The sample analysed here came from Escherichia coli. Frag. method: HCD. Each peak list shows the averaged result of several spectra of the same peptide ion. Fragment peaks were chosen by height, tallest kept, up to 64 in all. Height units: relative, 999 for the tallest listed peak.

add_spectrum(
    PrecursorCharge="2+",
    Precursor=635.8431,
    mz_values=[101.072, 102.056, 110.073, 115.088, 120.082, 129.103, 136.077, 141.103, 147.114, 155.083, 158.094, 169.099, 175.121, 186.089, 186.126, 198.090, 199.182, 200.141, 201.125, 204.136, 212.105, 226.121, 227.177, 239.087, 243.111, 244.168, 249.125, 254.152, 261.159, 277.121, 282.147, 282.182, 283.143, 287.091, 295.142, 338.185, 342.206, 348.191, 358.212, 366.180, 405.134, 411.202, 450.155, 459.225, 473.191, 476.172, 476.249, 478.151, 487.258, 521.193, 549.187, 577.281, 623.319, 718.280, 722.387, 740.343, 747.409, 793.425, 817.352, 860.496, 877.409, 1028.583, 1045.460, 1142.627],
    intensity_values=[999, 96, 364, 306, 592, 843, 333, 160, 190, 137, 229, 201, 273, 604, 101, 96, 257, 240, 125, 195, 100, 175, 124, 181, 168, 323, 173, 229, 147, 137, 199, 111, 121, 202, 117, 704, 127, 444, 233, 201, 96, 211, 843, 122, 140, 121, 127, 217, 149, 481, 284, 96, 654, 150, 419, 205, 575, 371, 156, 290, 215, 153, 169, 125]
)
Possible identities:
  (cam)-AGGPALLFENPK, almost certain
Modifications: carbamidomethylation on the N-terminus; Calculated mass: 1269.6717 Da; Intensity explained: 37%
Peaks accounted for: y1+ (147.11), y2+ (244.17), y3+ (358.21), y4+ (487.26), y6+ (747.41), y7+ (860.50), y9+ (1028.58), y11+ (1142.63), b2+ (186.09), b3+ (243.11), b5+ (411.20), y1-H2O+ (129.10), a1+ (101.07), a2+ (158.09), internal-GGP (212.11), internal-GPA (226.12), internal-PAL (282.18), internal-GGPA (283.14), immonium E (102.06), immonium F (120.08)